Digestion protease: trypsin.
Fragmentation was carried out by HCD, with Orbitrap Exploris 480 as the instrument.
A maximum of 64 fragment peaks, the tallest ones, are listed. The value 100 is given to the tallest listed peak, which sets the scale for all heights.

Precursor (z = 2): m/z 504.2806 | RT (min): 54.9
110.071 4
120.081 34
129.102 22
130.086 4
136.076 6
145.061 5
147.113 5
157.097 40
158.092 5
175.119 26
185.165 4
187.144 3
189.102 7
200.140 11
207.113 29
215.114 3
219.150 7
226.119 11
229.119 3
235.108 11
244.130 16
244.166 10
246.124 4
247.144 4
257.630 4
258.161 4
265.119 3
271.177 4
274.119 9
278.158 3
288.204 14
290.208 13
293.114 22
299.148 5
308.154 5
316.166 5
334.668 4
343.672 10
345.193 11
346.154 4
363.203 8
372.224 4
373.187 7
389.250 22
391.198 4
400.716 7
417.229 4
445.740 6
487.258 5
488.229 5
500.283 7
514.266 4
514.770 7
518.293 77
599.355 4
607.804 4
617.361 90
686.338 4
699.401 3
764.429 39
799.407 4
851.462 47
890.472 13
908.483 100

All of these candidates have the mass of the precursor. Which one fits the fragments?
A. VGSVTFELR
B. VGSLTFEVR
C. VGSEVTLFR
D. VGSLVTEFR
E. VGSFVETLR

Option E, VGSFVETLR.

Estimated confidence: 0.99
Marked peaks:
| m/z | ion |
|---|---|
| 175.119 | y1 |
| 288.204 | y2 |
| 389.250 | y3 |
| 518.293 | y4 |
| 617.361 | y5 |
| 764.429 | y6 |
| 851.462 | y7 |
| 908.483 | y8 |
| 157.097 | b2 |
| 244.130 | b3 |
| 391.198 | b4 |
| 158.092 | y1-NH3 |
| 271.177 | y2-NH3 |
| 372.224 | y3-NH3 |
| 500.283 | y4-H2O |
| 599.355 | y5-H2O |
| 417.229 | y7-H2O++ |
| 890.472 | y8-H2O |
| 445.740 | y8-H2O++ |
| 226.119 | b3-H2O |
| 373.187 | b4-H2O |
| 129.102 | a2 |
| 363.203 | a4 |
| 145.061 | internal GS |
| 207.113 | internal SF-CO |
| 219.150 | internal FV-CO |
| 229.119 | internal VE |
| 235.108 | internal SF |
| 247.144 | internal FV |
| 120.081 | immonium F |